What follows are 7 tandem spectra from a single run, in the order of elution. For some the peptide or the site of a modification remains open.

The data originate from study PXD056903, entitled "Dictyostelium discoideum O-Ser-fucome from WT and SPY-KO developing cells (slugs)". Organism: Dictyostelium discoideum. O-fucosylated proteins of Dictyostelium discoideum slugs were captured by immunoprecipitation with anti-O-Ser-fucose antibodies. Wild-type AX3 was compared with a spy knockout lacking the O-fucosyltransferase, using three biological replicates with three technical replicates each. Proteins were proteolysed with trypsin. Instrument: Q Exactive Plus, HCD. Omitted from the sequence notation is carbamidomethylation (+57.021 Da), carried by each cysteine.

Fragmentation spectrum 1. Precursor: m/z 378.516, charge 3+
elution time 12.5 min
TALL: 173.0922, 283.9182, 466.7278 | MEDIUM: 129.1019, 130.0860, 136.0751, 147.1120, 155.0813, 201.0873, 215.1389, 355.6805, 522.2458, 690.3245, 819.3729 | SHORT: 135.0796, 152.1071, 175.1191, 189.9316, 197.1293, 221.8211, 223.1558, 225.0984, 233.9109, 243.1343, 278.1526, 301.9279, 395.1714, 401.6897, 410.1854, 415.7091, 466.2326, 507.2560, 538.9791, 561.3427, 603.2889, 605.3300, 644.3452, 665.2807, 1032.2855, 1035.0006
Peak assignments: {"y8^2+": 466.7278, "a2": 173.0922, "b2": 201.0873, "y6": 690.3245, "internal-EI-28": 215.1389, "y1": 147.1120, "y9-18^2+": 522.2458, "y1-17": 130.0860, "y1-18": 129.1019, "y7": 819.3729, "internal-EI": 243.1343, "y4": 466.2326, "y7^2+": 410.1854, "y5": 603.2889, "internal-SH": 225.0984, "y2": 278.1526}
Top hit: AEIESHSTMK picked at isotope +1
Certainty: almost certain, 99%
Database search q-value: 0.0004
Order taken from the database: A1-E2, S7-T8

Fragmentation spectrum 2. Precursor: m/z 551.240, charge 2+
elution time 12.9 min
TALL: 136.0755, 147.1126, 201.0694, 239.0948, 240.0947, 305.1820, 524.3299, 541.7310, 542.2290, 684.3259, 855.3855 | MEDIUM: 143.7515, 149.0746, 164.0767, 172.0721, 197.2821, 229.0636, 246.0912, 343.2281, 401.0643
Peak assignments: {"precursor-17^2+": 542.2290, "y8": 855.3855, "precursor-18^2+": 541.7310, "y3": 305.1820, "y6": 684.3259, "imm. Y": 136.0755, "y1": 147.1126, "b2": 246.0912, "internal-NG": 172.0721, "b2-17": 229.0636}
Top hit: MNGNSYEASK picked at isotope +1
Certainty: more likely than not, 75%

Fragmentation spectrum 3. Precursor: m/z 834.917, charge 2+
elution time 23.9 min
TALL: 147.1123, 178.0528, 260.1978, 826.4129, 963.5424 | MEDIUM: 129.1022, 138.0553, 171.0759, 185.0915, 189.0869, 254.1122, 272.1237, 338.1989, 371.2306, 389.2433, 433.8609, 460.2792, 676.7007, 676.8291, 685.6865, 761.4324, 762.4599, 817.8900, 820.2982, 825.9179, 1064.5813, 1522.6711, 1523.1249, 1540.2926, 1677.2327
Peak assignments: {"y1": 147.1123, "y9": 963.5424, "precursor-17^2+": 826.4129, "y2": 260.1978, "y4": 460.2792, "b2": 189.0869, "precursor-18^2+": 825.9179, "y10": 1064.5813, "b2-18": 171.0759, "b3-18": 272.1237, "y1-18": 129.1022, "y7": 761.4324, "y3-18": 371.2306, "y3": 389.2433}
Top hit: STTSNNTTTTTVAELK
Certainty: almost certain, 99%
Specificity: one end was not made by the enzyme
Order taken from the database: S1-T2, T3-N6, T10-V12

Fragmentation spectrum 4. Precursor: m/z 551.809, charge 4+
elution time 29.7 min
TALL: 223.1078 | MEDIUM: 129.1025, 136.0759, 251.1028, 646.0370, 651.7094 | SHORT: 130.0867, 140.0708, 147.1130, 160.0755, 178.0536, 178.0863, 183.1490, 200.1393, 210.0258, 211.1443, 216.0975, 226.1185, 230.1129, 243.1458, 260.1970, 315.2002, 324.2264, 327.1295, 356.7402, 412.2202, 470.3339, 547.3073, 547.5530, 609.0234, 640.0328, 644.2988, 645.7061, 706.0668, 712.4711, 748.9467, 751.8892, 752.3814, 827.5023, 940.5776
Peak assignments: {"a2": 223.1078, "y17^3+": 651.7094, "imm. Y": 136.0759, "y1-18": 129.1025, "b2": 251.1028, "y4": 470.3339, "y16^3+": 609.0234, "y1": 147.1130, "y2": 260.1970, "y7": 827.5023, "y1-17": 130.0867, "y6^2+": 356.7402, "internal-TN": 216.0975, "y8": 940.5776, "internal-PI": 211.1443, "y13^2+": 748.9467, "internal-PI-28": 183.1490, "y6": 712.4711, "internal-PIL": 324.2264, "internal-NK": 243.1458, "internal-QT": 230.1129, "y18^3+": 706.0668}
Top hit: SYQTNISNKNILDNKPILK picked at isotope +1
Certainty: almost certain, 99%
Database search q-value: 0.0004
Order taken from the database: T4-I6, S7-I11, N14-K15, P16-I17

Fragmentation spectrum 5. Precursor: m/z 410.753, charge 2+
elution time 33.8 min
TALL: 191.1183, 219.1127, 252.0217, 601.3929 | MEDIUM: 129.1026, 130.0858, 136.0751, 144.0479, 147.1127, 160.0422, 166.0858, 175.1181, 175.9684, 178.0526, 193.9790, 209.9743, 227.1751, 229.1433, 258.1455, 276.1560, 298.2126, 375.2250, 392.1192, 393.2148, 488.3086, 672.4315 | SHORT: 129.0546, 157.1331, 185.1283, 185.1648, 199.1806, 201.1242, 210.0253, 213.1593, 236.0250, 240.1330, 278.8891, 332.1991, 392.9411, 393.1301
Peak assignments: {"y5": 601.3929, "a2": 191.1183, "b2": 219.1127, "y6": 672.4315, "y1": 147.1127, "y1-18": 129.1026, "y4": 488.3086, "y2-18": 258.1455, "y2": 276.1560, "y3": 375.2250, "internal-LL": 227.1751, "internal-ALL": 298.2126, "y1-17": 130.0858, "internal-AL": 185.1283, "internal-LV-28": 185.1648, "b3": 332.1991, "internal-AL-28": 157.1331, "internal-LV": 213.1593, "internal-LL-28": 199.1806}
Top hit: FALLVEK picked at isotope +1
Certainty: almost certain, 99%
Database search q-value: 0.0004
Order taken from the database: none

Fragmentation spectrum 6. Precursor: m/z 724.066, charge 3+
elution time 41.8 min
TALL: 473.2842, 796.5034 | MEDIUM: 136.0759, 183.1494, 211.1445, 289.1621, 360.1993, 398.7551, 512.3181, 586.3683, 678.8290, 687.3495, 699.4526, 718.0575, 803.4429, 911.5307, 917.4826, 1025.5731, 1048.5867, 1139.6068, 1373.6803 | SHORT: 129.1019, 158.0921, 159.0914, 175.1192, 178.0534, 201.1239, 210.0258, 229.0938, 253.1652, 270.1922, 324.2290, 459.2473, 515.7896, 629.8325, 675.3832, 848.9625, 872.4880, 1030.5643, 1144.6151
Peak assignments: {"y8": 796.5034, "y5": 473.2842, "y4": 360.1993, "y6": 586.3683, "b7": 917.4826, "imm. Y": 136.0759, "y3": 289.1621, "y8^2+": 398.7551, "b4": 512.3181, "b6": 803.4429, "internal-PL": 211.1445, "internal-PL-28": 183.1494, "b11^2+": 687.3495, "y11": 1139.6068, "y10": 1025.5731, "b11": 1373.6803, "y9": 911.5307, "y7": 699.4526, "precursor-17^3+": 718.0575, "b11-17^2+": 678.8290, "b7^2+": 459.2473, "y1": 175.1192, "b2-17": 253.1652, "b5": 675.3832, "internal-PLL": 324.2290, "b8": 1030.5643, "b8^2+": 515.7896, "b14^2+": 848.9625, "y1-17": 158.0921, "b9": 1144.6151, "b10^2+": 629.8325, "internal-NN": 229.0938, "b2": 270.1922}
Top hit: LRIEYQNLNNDPLLLAGGR picked at isotope +1
Certainty: almost certain, 99%
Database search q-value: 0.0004
Order taken from the database: L1-R2, I3-E4

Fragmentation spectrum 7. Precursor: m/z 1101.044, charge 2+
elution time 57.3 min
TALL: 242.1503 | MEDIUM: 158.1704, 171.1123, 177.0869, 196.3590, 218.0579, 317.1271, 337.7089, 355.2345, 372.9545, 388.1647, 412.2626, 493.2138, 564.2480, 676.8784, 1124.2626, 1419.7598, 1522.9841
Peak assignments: {"b3": 242.1503, "b4": 355.2345, "y6": 564.2480, "y2": 177.0869, "internal-QQM": 388.1647, "internal-CG": 218.0579, "y5": 493.2138, "internal-CGV": 317.1271, "b2": 171.1123}
Top hit: AVALIGLETYQQMAFACGVSA picked at isotope +1
Certainty: highly likely, 90%
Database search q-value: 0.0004
Order taken from the database: A1-V2, I5-F15, C17-V19, S20-A21